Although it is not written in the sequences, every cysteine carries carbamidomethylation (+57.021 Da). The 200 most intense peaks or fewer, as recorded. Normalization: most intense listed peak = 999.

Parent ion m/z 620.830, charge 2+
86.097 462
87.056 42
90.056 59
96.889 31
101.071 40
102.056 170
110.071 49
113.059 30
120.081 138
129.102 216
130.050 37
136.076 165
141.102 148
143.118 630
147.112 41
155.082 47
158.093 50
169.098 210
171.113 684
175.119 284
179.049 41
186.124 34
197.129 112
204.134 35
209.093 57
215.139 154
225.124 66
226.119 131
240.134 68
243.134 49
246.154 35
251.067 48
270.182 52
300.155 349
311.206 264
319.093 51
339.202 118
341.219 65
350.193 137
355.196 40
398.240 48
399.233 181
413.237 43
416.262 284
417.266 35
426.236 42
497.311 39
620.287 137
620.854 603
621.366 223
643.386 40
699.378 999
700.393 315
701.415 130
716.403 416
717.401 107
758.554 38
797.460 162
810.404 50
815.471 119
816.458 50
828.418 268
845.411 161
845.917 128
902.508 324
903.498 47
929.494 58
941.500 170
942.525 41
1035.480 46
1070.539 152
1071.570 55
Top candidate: AVELEPADGLAR - firm
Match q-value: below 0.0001 | Protein match: TPR domain protein (MXAN_1948, Q1DAY7) | Residues: 1365-1376 | Neutral mass: 1239.645 Da | Residues the ladder does not order: A1-V2, P6-D8, G9-L10
Peak identities:
175.119,y_1
246.154,y_2
416.262,y_4
699.378,y_7
350.193,y_7^2
828.418,y_8
941.500,y_9
1070.539,y_10
171.113,b_2
300.155,b_3
413.237,b_4
158.093,y_1-17
399.233,y_4-17
810.404,y_8-18
143.118,a_2
141.102,int(PA-28)
169.098,int(PA)
215.139,int(EL-28)
225.124,int(EL-18)
243.134,int(EL)
86.097,Imm-L/I
102.056,Imm-E
417.266,y_4+i

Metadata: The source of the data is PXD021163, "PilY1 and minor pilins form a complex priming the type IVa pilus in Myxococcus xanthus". The sample under study is from Myxococcus xanthus DK 1622. Conditions of this sample: strain: DK1622 derivative. The proteins were cleaved with trypsin. Recorded on Q Exactive.